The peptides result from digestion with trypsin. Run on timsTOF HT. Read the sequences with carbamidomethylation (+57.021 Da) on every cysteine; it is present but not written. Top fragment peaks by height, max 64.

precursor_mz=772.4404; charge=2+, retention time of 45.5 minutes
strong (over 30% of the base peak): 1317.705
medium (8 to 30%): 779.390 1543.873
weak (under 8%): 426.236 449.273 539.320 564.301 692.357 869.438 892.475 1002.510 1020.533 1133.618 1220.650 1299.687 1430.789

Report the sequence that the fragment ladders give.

With m/z 772.4404 and charge 2+, the precursor has a neutral mass of 1542.866 Da.

With water plus a proton (19.018) as the starting point, the y ladder from the C-terminus reads:
y ion 449.273: +430.255 = an unread stretch
y ion 564.301: +115.028 = D
y ion 692.357: +128.056 = Q
y ion 779.390: +87.033 = S
y ion 892.475: +113.085 = L/I
y ion 1020.533: +128.058 = Q
y ion 1133.618: +113.085 = L/I
y ion 1220.650: +87.032 = S
y ion 1317.705: +97.055 = P
y ion 1430.789: +113.084 = L/I
Final y -> MH+: 113.08 = L/I

The steps fix LLPSLQLSQD[430.255 Da], where a mass stands for residues that they leave open. L = Leu or Ile.

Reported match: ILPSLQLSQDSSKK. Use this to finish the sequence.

SSKK accounts for the 430.255 gap (calc. 430.254).
Total: 1542.862 Da calculated, 1542.866 Da from the precursor.

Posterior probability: 0.99
Peak annotations:
426.236 → internal-PSLQ
449.273 → y4
539.320 → internal-PSLQL
564.301 → y5
692.357 → y6
779.390 → y7
892.475 → y8
1020.533 → y9
1133.618 → y10
1220.650 → y11
1299.687 → y12-H2O
1317.705 → y12
1430.789 → y13
1543.873 → p